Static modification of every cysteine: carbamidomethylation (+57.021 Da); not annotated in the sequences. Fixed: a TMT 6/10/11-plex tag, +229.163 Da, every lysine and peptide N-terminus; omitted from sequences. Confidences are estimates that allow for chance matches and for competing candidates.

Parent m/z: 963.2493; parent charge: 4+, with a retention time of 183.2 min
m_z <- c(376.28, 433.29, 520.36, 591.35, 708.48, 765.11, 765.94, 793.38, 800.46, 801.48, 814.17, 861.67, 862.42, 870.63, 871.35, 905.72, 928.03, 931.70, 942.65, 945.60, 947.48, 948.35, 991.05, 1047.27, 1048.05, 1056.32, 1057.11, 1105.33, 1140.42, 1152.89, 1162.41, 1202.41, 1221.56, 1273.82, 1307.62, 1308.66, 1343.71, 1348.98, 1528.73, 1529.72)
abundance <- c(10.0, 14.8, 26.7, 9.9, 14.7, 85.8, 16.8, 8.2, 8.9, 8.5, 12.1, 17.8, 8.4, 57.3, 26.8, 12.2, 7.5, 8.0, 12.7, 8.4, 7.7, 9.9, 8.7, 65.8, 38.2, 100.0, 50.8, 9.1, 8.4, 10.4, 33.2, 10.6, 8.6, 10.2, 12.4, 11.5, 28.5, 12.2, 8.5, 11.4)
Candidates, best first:
1. HDQIASQEYNIPIATSLPPNYLSFQDSASGK, very likely, 90%
Chemical formula: C166[13C]8H267N41[15N]2O55 | Mass error: +1.4 ppm | Cleavages seen: 9 of 30 | Protein's organism: Homo sapiens | Observed mass: 3848.968 Da
Peak identities: 376.28 y1; 433.29 y2; 520.36 y3; 591.35 y4; 708.48 b10^2; 765.11 b11^2; 793.38 y6; 905.72 b14^2; 1047.27 b17-H2O^2; 1056.32 b17^2; 1152.89 y20-H2O^2 or b19^2; 1528.73 b11 or y26^2; 1529.72 b25^2

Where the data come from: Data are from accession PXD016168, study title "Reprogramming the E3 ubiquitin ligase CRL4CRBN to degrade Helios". Derived from Homo sapiens. Conditions of this sample: run type: fraction series; strain: Jurkat; material: cells; health: T-cell acute lymphoblastic leukemia cell line; time: 4 hours; tmt channels: vehicle (DMSO) x3, ALV1 1 µM, ALV2 1 µM; fraction: 5. Protease used: trypsin. Fragmentation: CID; instrument: Orbitrap Fusion Lumos. Fragment tolerance: 0.5 m/z.